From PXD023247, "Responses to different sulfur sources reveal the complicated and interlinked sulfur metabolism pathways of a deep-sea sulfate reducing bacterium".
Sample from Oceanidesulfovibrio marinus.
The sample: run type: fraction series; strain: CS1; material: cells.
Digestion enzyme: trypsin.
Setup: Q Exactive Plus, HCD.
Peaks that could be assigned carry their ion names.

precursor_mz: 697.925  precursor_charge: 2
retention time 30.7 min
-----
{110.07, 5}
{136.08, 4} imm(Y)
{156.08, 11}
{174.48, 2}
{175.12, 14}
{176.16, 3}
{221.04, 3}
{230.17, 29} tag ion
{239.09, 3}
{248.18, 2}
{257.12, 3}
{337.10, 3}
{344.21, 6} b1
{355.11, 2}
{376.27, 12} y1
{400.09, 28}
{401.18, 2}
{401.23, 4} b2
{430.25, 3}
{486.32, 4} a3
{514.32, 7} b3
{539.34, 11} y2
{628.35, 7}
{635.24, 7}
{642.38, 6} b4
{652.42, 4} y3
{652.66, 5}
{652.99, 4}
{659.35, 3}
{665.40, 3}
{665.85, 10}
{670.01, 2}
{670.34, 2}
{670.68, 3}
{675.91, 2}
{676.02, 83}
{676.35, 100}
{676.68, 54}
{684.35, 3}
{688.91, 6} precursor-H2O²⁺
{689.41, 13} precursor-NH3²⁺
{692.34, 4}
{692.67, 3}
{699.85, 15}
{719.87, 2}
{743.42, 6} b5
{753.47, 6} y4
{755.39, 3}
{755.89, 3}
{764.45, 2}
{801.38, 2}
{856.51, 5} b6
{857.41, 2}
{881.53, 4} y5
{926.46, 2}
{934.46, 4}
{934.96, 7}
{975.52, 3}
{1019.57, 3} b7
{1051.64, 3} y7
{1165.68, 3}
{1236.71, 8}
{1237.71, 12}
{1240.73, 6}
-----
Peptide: (tmt)-NGLQTIYK(tmt) (prob. 99%)
PTMs: a TMT 6/10/11-plex tag on the N-terminus and a TMT 6/10/11-plex tag on K8
Molecular formula: C58[13C]8H109N13[15N]2O17
Calculated mass: 1393.8335 Da
Intensity explained: 23%
Bonds covered: 7 of 7
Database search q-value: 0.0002
Protein match: Protein phosphatase CheZ (DQK91_07090, A0A6P1ZK76)
Species: Oceanidesulfovibrio marinus